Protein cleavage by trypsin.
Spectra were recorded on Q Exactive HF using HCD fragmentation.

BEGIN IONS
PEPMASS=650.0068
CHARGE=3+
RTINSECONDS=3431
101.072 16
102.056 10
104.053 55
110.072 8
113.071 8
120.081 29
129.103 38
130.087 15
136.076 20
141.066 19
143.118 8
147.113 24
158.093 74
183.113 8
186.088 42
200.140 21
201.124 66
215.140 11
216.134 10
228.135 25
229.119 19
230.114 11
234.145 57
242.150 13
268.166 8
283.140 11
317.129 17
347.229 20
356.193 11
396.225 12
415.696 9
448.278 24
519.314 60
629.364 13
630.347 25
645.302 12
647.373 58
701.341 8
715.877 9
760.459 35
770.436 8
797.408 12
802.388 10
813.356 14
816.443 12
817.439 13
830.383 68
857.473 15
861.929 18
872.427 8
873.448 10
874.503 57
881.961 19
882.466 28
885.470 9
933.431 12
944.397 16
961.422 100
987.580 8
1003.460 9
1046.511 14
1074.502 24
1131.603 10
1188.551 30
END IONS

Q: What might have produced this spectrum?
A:
1. NAMLRDEMINLQATISK [near certain]

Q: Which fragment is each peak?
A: 147.113 [y1], 234.145 [y2], 347.229 [y3], 448.278 [y4], 519.314 [y5], 647.373 [y6], 760.459 [y7], 874.503 [y8], 987.580 [y9], 816.443 [y14^2+], 881.961 [y15^2+], 186.088 [b2], 317.129 [b3], 701.341 [b6], 830.383 [b7], 415.696 [b7^2+], 961.422 [b8], 1074.502 [b9], 1188.551 [b10], 129.103 [y1-H2O], 130.087 [y1-NH3], 216.134 [y2-H2O], 629.364 [y6-H2O], 630.347 [y6-NH3], 857.473 [y8-NH3], 873.448 [y15-NH3^2+], 813.356 [b7-NH3], 944.397 [b8-NH3], 158.093 [a2], 802.388 [a7], 933.431 [a8], 1046.511 [a9], 183.113 [internal-IS-H2O], 200.140 [internal-IN-CO], 201.124 [internal-IS], 215.140 [internal-TI], 228.135 [internal-IN], 242.150 [internal-LQ], 356.193 [internal-NLQ], 101.072 [immonium Q], 102.056 [immonium E], 104.053 [immonium M], 882.466 [y15^2+ isotope]

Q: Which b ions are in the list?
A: b2, b3, b6, b7, b8, b9 and b10.